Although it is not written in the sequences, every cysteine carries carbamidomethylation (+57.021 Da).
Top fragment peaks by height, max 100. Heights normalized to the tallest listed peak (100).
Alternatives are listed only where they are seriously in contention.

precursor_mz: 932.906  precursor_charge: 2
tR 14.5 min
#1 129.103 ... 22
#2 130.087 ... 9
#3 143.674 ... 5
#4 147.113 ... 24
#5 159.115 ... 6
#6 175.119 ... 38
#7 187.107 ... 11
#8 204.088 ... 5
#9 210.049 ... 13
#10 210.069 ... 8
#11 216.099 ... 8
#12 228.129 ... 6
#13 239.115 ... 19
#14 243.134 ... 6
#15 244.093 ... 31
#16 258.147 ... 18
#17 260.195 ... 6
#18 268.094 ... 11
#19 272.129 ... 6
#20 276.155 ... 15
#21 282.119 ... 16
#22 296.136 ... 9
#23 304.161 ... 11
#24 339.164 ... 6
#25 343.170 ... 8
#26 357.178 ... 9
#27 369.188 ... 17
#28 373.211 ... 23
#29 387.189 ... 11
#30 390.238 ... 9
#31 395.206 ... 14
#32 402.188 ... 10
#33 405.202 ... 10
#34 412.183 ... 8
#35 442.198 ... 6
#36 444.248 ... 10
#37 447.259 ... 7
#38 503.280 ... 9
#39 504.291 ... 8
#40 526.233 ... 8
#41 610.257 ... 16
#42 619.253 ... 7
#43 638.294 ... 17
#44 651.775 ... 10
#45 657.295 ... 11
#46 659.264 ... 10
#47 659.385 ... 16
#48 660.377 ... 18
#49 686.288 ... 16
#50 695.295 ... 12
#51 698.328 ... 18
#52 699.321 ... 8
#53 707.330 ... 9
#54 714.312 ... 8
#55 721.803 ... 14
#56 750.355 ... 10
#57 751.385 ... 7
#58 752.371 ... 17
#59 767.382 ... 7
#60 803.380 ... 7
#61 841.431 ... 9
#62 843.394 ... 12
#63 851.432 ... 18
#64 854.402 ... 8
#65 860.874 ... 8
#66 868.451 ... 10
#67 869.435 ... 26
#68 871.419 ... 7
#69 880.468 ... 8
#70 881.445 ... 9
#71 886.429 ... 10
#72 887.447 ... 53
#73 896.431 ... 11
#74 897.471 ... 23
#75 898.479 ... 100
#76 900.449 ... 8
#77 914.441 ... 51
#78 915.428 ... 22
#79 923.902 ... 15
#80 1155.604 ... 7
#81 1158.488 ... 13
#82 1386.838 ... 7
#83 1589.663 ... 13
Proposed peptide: unassigned

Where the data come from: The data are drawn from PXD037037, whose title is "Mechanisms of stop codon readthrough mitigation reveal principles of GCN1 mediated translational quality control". The study's record names Caenorhabditis elegans and Homo sapiens. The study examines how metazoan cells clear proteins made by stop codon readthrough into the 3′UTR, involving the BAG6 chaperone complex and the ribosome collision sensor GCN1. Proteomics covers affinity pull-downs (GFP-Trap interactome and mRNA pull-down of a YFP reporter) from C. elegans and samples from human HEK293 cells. Cleaved with trypsin. MS/MS on Q Exactive HF, fragmentation by HCD.